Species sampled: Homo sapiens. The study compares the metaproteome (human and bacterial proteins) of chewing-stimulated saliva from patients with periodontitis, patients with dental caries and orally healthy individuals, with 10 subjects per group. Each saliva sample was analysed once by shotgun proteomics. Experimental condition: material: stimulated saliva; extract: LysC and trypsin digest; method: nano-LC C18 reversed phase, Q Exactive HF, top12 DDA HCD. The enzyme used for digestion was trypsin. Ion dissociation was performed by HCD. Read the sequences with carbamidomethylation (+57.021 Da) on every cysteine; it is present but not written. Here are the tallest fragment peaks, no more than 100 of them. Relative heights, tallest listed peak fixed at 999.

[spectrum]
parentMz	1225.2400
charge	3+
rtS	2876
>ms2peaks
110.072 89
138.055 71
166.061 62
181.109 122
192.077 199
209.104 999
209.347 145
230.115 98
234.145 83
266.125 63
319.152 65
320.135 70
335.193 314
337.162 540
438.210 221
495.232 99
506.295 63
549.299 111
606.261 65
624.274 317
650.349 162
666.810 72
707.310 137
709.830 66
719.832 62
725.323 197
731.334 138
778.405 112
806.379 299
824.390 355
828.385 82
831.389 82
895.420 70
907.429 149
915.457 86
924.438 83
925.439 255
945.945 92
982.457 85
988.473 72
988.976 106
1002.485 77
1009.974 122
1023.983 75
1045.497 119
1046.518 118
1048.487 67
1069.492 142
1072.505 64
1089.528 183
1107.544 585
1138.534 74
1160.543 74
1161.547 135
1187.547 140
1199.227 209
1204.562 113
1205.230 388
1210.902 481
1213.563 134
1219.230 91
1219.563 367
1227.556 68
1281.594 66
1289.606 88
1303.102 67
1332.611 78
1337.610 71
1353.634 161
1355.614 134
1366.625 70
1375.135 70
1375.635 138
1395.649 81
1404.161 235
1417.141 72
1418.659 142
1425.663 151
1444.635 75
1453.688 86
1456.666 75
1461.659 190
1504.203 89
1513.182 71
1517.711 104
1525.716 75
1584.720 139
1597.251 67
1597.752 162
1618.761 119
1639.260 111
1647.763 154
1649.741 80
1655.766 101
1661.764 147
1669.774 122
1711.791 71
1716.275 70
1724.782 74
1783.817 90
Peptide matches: {"AHQTGETVTGSGTQTQAGATQTVEQDSSHQTGR(+0.98)TSK": "70%", "AHQTGETVTGSGTQTQAGATQTVEQDSSHQ(+0.98)TGRTSK": "25%"}
Same sequence; the site is what is uncertain.
Protein: Cornulin (CRNN, Q9UBG3)
Protein's organism: Homo sapiens
Measured neutral mass: 3672.698 Da
Annotated peaks (first sequence):
y(2): 234.145
y(3): 335.193
y(5): 549.299
y(6): 650.349
y(7): 778.405
y(8): 915.457
y(10): 1089.528
y(11): 1204.562
y(12): 1332.611
y(12)^2: 666.810
y(13): 1461.659
y(13)^2: 731.334
y(15): 1661.764
y(15)^2: 831.389
y(16)^2: 895.420
y(17)^2: 945.945
y(19)^2: 1009.974
y(20)^2: 1045.497
y(25)^2: 1303.102
y(27)^2: 1375.135
y(28)^2: 1425.663
y(30)^2: 1525.716
y(32)^2: 1618.761
b(2): 209.104
b(3): 337.162
b(4): 438.210
b(5): 495.232
b(6): 624.274
b(7): 725.323
b(8): 824.390
b(9): 925.439
b(10): 982.457
b(11): 1069.492
b(13): 1227.556
b(14): 1355.614
b(15): 1456.666
b(16): 1584.720
b(17): 1655.766
b(17)^2: 828.385
b(19): 1783.817
y(10)-17: 1072.505
y(13)-17: 1444.635
y(27)-17^2: 1366.625
y(28)-17^2: 1417.141
y(34)-17^2: 1724.782
b(3)-18: 319.152
b(3)-17: 320.135
b(6)-18: 606.261
b(7)-18: 707.310
b(8)-18: 806.379
b(9)-18: 907.429
b(14)-18: 1337.610
b(15)-18^2: 719.832
b(22)-18^2: 1048.487
b(34)-18^2: 1711.791
a(2): 181.109
precursor-18^3: 1219.230
precursor-17^3: 1219.563
internal QT: 230.115
internal HQ: 266.125
H immonium: 110.072
y(27)^2 M+1: 1375.635